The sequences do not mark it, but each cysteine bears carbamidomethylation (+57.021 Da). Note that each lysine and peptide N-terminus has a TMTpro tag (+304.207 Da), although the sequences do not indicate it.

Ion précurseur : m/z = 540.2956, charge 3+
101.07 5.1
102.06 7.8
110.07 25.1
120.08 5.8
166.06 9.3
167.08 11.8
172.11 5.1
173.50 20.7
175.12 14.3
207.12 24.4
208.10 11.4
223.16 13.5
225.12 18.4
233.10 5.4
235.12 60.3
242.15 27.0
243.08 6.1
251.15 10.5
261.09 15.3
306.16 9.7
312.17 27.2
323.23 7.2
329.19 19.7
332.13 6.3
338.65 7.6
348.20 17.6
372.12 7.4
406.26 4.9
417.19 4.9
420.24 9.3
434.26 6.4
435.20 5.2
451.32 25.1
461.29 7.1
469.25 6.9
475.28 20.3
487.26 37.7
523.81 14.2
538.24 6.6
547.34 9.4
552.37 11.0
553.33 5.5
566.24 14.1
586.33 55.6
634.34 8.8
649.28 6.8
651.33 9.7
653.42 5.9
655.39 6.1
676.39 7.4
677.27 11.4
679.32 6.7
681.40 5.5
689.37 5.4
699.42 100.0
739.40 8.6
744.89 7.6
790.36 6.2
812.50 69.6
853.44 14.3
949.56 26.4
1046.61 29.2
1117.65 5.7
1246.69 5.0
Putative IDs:
1) ELEQQLQEAAR | 0.90
Elemental formula: C62[13C]7H116N18[15N]2O24; Monoisotopic mass: 1617.8647 Da; Mass error: +0.2 ppm; Matched intensity: 6%; Bonds covered: 4 of 10; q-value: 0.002; Protein: Pleckstrin homology-like domain family B member 1 (Phldb1, Q6PDH0); Order not shown by the fragments: Q4-A10
Ions assigned:
ion	m/z
y1	175.12
b1	434.26
b2	547.34
b3	676.39
a1	406.26
Q immonium	101.07
E immonium	102.06

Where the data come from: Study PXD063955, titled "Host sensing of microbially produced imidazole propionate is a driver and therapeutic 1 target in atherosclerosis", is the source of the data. Material from Mus musculus was analysed. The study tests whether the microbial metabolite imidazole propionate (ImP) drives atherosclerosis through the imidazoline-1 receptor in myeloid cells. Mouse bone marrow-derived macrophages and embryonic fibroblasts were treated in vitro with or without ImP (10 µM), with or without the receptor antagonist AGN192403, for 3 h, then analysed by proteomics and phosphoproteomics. The peptides come from proteins digested with trypsin. The peptide ions were fragmented by HCD; the mass spectrometer was Orbitrap Fusion.